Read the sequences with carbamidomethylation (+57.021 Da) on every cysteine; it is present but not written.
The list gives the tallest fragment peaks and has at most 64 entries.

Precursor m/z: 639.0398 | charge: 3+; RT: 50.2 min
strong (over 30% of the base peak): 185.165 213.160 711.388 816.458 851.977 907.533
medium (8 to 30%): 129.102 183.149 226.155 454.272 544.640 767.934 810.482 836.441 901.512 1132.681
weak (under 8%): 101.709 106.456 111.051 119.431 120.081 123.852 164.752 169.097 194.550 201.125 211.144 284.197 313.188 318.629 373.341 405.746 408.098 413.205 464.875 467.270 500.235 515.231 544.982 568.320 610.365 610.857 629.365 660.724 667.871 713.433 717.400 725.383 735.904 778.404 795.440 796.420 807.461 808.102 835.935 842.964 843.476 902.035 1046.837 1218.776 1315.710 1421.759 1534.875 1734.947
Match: IVAPISDSPKPPPQRVTL 0.99
Elemental formula: C87H147N23O25; Theoretical neutral mass: 1914.0938 Da; Precursor mass error: +1.9 ppm; Explained intensity: 80%; Order not fixed by the main ion series: P9-K10, P13-L18
Explained peaks:
y16²⁺	851.977
y15²⁺	816.458
a2	185.165
y8	907.533
b2	213.160
y13²⁺	711.388
y8²⁺	454.272
y17²⁺	901.512
y14²⁺	767.934
y15³⁺	544.640
int PK	226.155
y10	1132.681
int PI-CO	183.149
y7	810.482
b3	284.197
int AP	169.097
y12²⁺	667.871
y11²⁺	610.365
int PISDS	500.235
int PI	211.144
y6	713.433
int PISD	413.205
y16³⁺	568.320
y15-H2O²⁺	807.461
y13	1421.759
y16-H2O²⁺	842.964
int IS	201.125
y16-NH3²⁺	843.476
y7²⁺	405.746
y14	1534.875
int SPK	313.188

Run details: The sample was sourced from Homo sapiens. These are HCD spectra.